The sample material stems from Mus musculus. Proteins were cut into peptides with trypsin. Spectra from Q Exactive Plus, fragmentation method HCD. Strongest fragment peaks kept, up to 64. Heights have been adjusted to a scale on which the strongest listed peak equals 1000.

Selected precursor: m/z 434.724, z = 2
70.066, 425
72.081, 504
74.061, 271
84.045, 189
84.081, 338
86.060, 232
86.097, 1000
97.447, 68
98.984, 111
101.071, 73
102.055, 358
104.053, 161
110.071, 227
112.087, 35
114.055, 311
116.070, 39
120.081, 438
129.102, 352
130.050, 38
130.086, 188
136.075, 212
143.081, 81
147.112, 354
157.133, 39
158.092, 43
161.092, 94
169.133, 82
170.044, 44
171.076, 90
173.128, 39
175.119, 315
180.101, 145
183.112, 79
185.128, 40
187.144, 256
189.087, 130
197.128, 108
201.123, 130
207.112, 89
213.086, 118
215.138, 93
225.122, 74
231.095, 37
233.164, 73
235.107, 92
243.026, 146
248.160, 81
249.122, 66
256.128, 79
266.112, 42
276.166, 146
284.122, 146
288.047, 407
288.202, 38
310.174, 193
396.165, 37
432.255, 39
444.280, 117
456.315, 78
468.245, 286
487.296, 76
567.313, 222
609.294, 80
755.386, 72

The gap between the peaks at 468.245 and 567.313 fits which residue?
They sit 99.068 apart, and that matches valine (V) (residue mass 99.068).

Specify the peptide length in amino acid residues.
8 amino acid residues.

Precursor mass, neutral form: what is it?
It is 867.433 Da, since (m/z − 1.00728) × 2 gives that value.

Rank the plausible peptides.
[Acetyl]-ASTVSAYK (confidence 99%)

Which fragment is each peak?
72.081 imm V, 74.061 imm T, 84.081 imm K-NH3, 86.060 a1, 114.055 b1, 129.102 y1-H2O, 130.086 y1-NH3, 136.075 imm Y, 147.112 y1, 284.122 b3-H2O, 310.174 y2, 468.245 y4, 567.313 y5, 755.386 y7

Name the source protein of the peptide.
Stathmin-3 (Stmn3, O70166), residues 2 to 9.